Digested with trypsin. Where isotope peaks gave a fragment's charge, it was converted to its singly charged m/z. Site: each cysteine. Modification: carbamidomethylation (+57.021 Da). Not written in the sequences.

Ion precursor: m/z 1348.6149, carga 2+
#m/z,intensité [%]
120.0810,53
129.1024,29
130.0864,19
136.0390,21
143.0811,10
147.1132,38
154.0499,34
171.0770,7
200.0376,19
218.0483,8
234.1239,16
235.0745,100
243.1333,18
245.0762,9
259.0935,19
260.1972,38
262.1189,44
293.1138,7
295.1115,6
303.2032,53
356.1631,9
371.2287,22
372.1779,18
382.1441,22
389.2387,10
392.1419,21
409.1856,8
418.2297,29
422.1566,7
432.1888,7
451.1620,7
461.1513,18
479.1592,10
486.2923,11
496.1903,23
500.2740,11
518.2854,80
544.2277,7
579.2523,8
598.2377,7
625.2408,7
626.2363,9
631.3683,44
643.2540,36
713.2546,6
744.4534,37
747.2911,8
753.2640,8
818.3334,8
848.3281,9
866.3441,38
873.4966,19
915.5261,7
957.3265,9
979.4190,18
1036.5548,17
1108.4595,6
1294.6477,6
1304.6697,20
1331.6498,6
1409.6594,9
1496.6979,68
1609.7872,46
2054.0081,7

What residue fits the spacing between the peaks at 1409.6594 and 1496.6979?
They sit 87.0385 apart, and that matches serine (S) (residue mass 87.0320).

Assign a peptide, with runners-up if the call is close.
SM(ox)FNFSDEIISDEEYELIEELK
Assignment confidence: confident, 99%

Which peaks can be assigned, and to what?
ion	m/z
y1	147.1132
y2	260.1972
y3	389.2387
y4	518.2854
y5	631.3683
y6	744.4534
y7	873.4966
y8	1036.5548
y10	1294.6477
y11	1409.6594
y12	1496.6979
y13	1609.7872
y17	2054.0081
b2	235.0745
b3	382.1441
b4	496.1903
b5	643.2540
y1-H2O	129.1024
y1-NH3	130.0864
y3-H2O	371.2287
y4-H2O	500.2740
b2-CH4SO	171.0770
b4-CH4SO	432.1888
b4-NH3	479.1592
b5-H2O	625.2408
b5-NH3	626.2363
b6-NH3	713.2546
b8-NH3	957.3265
FN-CO internal	234.1239
EI internal	243.1333
DE internal	245.0762
EE internal	259.0935
FN internal	262.1189
EY internal	293.1138
M(ox)F internal	295.1115
IEE internal	372.1779
FNF internal	409.1856
EEY internal	422.1566
SDEE internal	461.1513
Imm-F	120.0810

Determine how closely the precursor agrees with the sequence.
Taking 1348.6122 as the calculated m/z, the error equals +2.0 ppm.